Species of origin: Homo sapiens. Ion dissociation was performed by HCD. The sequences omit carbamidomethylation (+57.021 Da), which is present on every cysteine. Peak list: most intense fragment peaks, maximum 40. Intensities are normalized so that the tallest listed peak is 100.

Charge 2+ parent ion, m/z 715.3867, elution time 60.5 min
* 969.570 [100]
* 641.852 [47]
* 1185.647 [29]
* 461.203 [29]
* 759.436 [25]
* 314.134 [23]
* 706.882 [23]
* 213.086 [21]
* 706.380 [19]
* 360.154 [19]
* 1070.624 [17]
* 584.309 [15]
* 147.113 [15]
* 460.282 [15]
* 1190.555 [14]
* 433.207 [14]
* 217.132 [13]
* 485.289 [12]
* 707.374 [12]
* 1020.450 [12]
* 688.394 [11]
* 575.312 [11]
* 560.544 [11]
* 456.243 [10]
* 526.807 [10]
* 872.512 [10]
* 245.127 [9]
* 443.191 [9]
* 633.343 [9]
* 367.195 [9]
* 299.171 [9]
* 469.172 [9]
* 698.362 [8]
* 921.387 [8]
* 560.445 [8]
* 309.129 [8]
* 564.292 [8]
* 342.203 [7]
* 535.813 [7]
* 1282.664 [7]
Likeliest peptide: FPDTPLALDANKK (near certain)
PTMs: none
Calculated mass: 1428.7613 Da
Mass error: -1.7 ppm
Bonds covered: 10 of 12
From protein: Interleukin enhancer-binding factor 3 (ILF3, Q12906)
Protein positions: 589-601
Order not shown by the fragments: A10-K12
Assignments: 147.11 y1+; 213.09 internal PD; 217.13 a2+; 245.13 b2+; 314.13 internal PDT; 360.15 b3+; 433.21 a4+; 443.19 b4-H2O+; 460.28 y4+; 461.20 b4+; 485.29 y9++; 526.81 y10-H2O++; 535.81 y10++; 575.31 y5+; 641.85 y12++; 688.39 y6+; 706.38 parent-H2O++; 706.88 parent-NH3++; 759.44 y7+; 872.51 y8+; 969.57 y9+; 1070.62 y10+; 1185.65 y11+